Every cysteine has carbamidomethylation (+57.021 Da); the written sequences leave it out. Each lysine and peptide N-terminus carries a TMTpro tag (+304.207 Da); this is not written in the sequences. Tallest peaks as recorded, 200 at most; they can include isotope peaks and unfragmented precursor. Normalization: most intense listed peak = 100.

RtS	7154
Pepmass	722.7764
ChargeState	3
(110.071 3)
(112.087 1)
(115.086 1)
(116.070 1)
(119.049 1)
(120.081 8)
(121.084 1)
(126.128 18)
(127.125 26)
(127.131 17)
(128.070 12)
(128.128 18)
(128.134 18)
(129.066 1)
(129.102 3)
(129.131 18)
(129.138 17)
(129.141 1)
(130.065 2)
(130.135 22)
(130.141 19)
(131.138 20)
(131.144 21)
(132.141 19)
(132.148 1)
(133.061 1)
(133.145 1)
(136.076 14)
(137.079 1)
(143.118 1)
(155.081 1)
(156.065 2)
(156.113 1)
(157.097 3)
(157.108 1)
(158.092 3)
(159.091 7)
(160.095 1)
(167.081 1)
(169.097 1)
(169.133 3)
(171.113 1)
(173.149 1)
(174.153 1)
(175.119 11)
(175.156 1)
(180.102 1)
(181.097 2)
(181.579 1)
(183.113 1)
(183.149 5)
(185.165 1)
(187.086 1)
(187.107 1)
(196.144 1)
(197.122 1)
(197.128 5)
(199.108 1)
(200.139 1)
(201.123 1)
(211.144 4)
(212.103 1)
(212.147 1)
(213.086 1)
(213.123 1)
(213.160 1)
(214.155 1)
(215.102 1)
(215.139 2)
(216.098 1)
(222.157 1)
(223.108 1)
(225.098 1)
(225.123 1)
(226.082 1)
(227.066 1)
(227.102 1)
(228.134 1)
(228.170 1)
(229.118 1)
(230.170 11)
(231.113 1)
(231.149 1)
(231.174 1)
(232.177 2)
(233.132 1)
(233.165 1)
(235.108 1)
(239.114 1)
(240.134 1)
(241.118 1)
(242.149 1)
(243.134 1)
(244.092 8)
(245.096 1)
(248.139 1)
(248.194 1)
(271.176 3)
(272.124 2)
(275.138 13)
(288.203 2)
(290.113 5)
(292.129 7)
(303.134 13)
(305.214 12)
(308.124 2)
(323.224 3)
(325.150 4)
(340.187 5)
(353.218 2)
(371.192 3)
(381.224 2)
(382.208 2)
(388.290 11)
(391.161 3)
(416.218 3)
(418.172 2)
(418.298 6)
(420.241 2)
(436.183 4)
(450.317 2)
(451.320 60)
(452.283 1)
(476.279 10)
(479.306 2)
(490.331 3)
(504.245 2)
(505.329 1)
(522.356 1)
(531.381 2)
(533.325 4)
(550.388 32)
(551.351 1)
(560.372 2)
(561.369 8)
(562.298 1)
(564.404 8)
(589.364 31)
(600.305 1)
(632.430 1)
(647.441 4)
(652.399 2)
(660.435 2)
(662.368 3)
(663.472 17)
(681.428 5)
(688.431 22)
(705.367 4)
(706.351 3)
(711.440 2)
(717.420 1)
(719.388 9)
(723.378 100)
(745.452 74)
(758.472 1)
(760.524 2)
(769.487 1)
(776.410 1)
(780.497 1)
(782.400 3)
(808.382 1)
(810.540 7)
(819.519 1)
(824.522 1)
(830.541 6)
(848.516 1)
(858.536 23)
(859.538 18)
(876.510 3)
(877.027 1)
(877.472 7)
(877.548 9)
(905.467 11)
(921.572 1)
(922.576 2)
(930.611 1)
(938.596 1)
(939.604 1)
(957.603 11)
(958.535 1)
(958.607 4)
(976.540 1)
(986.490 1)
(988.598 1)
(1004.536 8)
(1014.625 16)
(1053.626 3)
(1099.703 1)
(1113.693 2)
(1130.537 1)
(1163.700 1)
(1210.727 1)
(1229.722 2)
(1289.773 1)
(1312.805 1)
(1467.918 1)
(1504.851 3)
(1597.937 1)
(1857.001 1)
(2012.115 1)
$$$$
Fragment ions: 745.452 = b5 | 451.320 = y1 | 550.388 = y2 | 589.364 = b3 | 127.125 = reporter ion | 858.536 = b6 | 688.431 = b4 | 130.135 = reporter ion | 131.144 = reporter ion | 131.138 = reporter ion | 132.141 = reporter ion | 130.141 = reporter ion | 129.131 = reporter ion | 128.128 = reporter ion | 859.538 = b6 13C | 126.128 = reporter ion | 128.134 = reporter ion | 127.131 = reporter ion | 129.138 = reporter ion | 663.472 = y3 | 1014.625 = b8 | 305.214 = tag ion | 957.603 = b7 | 476.279 = b2 | 120.081 = imm(F) | 561.369 = a3 | 244.092 = int DQ | 810.540 = y4 | 830.541 = a6 | 958.607 = b7 13C | 391.161 = int DQF | 1053.626 = y6 | 371.192 = int VGVD | 129.102 = int VG-CO | 157.097 = int VG | 711.440 = y10(2+) | 1113.693 = b9 | 272.124 = int GVD | 504.245 = int DQFL | 660.435 = a4 | 171.113 = int GL | 143.118 = int GL-CO | 245.096 = int DQ 13C | 228.134 = int NI | 215.102 = int VD | 921.572 = y5-NH3 | 121.084 = imm(F) 13C | 132.148 = reporter ion | 133.145 = reporter ion | 213.160 = int IV | 939.604 = y5 13C | 938.596 = y5 | 187.107 = int VD-CO | 185.165 = int IV-CO | 200.139 = int NI-CO | 216.098 = int DQ-CO | 129.141 = reporter ion
Sequence: GNIVGLVGVDQFLVK
Reliability: 99%
Formula: C88[13C]14H170N20[15N]4O26
Calculated monoisotopic mass: 2165.3069 Da
Error: +0.2 ppm
Share of listed intensity explained: 59%
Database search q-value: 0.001
Protein's organism: Mus musculus
Specificity: one end was not made by the enzyme

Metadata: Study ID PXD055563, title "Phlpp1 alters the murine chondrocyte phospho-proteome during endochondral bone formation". This one is from Mus musculus. The study asks whether the phosphatases Phlpp1 and Phlpp2 regulate endochondral ossification and how their loss changes chondrocyte signaling. Chondrocytes from wild type, Phlpp1-/-, Phlpp2-/- and Phlpp1/2 double knockout mice were profiled by TMTpro-multiplexed total and phospho-proteomics, alongside transcriptomics. Conditions of this sample: material: chondrocytes; extract: total protein (unenriched); fraction: 08. The sample was digested using trypsin. Recorded on Orbitrap Fusion Lumos.